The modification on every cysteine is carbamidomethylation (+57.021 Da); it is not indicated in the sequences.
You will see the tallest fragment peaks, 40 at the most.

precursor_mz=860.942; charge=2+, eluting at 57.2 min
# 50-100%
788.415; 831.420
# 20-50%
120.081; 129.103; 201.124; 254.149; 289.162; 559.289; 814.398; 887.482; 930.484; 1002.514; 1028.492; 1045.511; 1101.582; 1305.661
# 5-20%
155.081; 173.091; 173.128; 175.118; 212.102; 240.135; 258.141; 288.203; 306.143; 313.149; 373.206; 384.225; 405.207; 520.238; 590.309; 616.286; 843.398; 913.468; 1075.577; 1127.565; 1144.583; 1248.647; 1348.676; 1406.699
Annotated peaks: none
ID: no confident match

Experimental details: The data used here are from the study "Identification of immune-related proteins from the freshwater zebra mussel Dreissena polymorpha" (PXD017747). Sample origin: Dreissena polymorpha. Cleavage enzyme: trypsin. Instrument of acquisition: Q Exactive HF.